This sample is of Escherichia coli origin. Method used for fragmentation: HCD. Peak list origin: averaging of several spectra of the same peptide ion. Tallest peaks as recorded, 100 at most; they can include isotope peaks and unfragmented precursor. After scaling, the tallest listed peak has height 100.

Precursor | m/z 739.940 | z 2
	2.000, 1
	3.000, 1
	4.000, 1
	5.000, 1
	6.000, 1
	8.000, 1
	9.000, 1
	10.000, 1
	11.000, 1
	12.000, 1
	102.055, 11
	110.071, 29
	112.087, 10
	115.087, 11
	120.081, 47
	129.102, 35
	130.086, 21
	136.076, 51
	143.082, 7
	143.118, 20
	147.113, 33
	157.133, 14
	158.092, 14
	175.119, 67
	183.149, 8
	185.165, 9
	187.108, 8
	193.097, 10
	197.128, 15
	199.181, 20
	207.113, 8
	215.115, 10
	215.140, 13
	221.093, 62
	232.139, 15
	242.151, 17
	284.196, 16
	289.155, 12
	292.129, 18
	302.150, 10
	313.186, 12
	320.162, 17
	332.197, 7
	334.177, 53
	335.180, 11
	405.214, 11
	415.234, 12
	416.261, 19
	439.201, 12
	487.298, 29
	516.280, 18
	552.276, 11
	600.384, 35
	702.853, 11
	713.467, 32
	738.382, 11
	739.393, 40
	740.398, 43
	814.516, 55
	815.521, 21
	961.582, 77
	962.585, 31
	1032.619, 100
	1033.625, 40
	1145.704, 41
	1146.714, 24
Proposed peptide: YGIIAFTLIAALGR - 99%
Elemental formula: C71H115N17O17
Monoisotopic mass: 1477.8657 Da
Explained intensity: 70%
From protein: Small-conductance mechanosensitive channel (mscS, P0C0S1)
Residues the ladder does not order: Y1-G2, A11-L12
What each peak is: 175.119 y1; 232.139 y2; 416.261 y4; 487.298 y5; 600.384 y6; 713.467 y7; 814.516 y8; 961.582 y9; 1032.619 y10; 1145.704 y11; 221.093 b2; 334.177 b3; 158.092 y1-NH3; 215.115 y2-NH3; 193.097 a2; 115.087 int AA-CO; 143.082 int AA; 197.128 int TL-H2O; 215.140 int TL; 242.151 int ALG; 284.196 int GII; 302.150 int AFT-H2O; 313.186 int AALG; 320.162 int AFT; 332.197 int IAF; 112.087 immonium R-NH3; 120.081 immonium F; 136.076 immonium Y; 335.180 b3 iso1; 815.521 y8 iso1; 962.585 y9 iso1; 1033.625 y10 iso1; 1146.714 y11 iso1